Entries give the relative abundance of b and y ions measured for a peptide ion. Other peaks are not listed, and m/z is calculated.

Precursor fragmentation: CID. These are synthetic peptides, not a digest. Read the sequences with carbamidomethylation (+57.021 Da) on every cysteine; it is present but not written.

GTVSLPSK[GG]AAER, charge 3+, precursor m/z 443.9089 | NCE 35
159.076 90 b2
175.119 30 y1
223.622 10 y4^2
258.145 20 b3
304.162 80 y2
345.177 100 b4
375.199 230 y3
388.206 20 y6^2
436.733 460 y7^2
446.236 40 y4
458.261 60 b5
478.264 70 b9^2
493.275 180 y8^2
513.783 40 b10^2
536.791 729 y9^2
555.314 20 b6
578.304 30 b11^2
586.325 999 y10^2
872.458 20 y7

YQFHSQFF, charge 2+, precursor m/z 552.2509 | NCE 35
166.086 190 y1
292.129 190 b2
313.155 569 y2
332.148 20 b5^2
396.177 30 b6^2
439.198 110 b3
441.213 20 y3
469.711 999 b7^2
470.719 20 y7^2
528.245 80 y4
576.257 100 b4
663.289 40 b5
665.304 50 y5
791.347 609 b6
812.373 390 y6
938.416 729 b7
940.431 20 y7

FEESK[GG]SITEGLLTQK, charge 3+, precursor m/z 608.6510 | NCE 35
275.171 40 y2
277.118 250 b2
301.697 10 y5^2
330.208 20 y6^2
368.169 10 b5^2
376.219 430 y3
394.729 50 y7^2
406.161 150 b3
411.685 20 b6^2
445.253 519 y8^2
468.227 170 b7^2
489.303 340 y4
493.193 80 b4
501.795 60 y9^2
518.751 150 b8^2
545.311 60 y10^2
583.272 260 b9^2
602.387 120 y5
659.409 879 y6
666.380 80 y11^2
668.325 140 b11^2
709.896 260 y12^2
724.867 280 b12^2
735.331 130 b5
774.417 999 y13^2
775.391 140 b13^2
788.451 330 y7
822.363 80 b6
838.939 160 y14^2
889.499 559 y8
935.447 220 b7
1002.583 20 y9
1036.495 40 b8
1089.615 20 y10
1222.559 10 b10

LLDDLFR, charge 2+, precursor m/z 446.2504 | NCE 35
227.175 280 b2
322.187 50 y2
342.202 50 b3
435.271 40 y3
457.229 20 b4
550.298 80 y4
570.313 20 b5
665.325 999 y5
778.409 70 y6

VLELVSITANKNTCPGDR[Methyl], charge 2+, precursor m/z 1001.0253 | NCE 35
304.162 20 y2
342.202 50 b3
361.183 10 y3
455.286 60 b4
458.236 260 y4
538.251 20 y9^2
554.355 90 b5
573.770 50 y10^2
618.266 140 y5
624.294 90 y11^2
641.387 40 b6
641.872 30 b12^2
680.836 30 y12^2
692.396 30 b13^2
719.314 120 y6
724.352 210 y13^2
754.471 60 b7
772.411 50 b14^2
773.886 280 y14^2
820.937 110 b15^2
830.428 190 y15^2
833.357 559 y7
855.519 80 b8
894.949 260 y16^2
906.962 160 b17^2
926.556 180 b9
951.491 80 y17^2
961.452 330 y8
1040.599 60 b10
1075.495 410 y9
1146.532 400 y10
1168.694 50 b11
1247.580 999 y11
1282.737 80 b12
1360.664 270 y12
1383.784 100 b13
1447.696 779 y13
1543.815 210 b14
1546.764 130 y14
1640.868 20 b15
1812.916 360 b17

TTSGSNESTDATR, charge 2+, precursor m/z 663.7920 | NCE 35
203.103 100 b2
276.167 60 y2
347.156 190 b4
434.188 60 b5
447.202 50 y8^2
462.231 110 y4
519.228 60 y10^2
548.231 60 b6
562.744 999 y11^2
563.278 200 y5
613.268 140 y12^2
650.310 549 y6
764.306 60 b8
779.353 290 y7
893.396 300 y8
980.380 180 b10
1037.449 300 y10
1051.417 10 b11
1124.481 480 y11

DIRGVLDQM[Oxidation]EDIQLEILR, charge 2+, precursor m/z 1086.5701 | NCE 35
654.393 125 b6
769.420 468 b7
884.556 437 y7
999.583 62 y8
1029.057 999 y17^2
1288.584 219 b11
1403.720 219 y11